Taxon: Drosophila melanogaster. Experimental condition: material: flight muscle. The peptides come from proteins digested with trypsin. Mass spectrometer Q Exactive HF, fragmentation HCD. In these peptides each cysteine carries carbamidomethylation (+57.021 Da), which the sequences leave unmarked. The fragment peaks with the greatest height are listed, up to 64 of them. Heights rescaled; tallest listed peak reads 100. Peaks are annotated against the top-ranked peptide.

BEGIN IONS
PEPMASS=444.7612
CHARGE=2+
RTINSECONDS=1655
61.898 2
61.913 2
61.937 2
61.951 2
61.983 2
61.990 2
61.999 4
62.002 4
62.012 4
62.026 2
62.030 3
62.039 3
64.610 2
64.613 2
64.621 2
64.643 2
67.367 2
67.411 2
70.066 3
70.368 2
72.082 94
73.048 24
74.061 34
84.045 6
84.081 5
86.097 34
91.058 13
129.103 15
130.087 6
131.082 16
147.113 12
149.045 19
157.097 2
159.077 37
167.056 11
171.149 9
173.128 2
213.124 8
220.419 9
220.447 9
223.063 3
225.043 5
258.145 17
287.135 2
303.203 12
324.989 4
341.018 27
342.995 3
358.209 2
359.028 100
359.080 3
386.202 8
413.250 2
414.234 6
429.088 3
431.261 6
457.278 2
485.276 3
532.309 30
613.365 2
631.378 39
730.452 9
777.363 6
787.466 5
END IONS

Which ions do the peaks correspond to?
147.113: y1 +K, 303.203: y3 +GV, 431.261: y4 +Q, 532.309: y5 +T, 631.378: y6 +V, 730.452: y7 +V, 787.466: y8 +G, 159.077: b2 +TG, 258.145: b3 +V, 129.103: y1-H2O, 130.087: y1-NH3, 413.250: y4-H2O, 414.234: y4-NH3, 613.365: y6-H2O, 74.061: a1, 131.082: a2, 157.097: internal-GV, 287.135: internal-TQG, 386.202: internal-VTQG, 72.082: V immonium, 84.045: Q-NH3 immonium, 84.081: K-NH3 immonium

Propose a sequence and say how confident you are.
TGVVTQGVK
Reliability: confident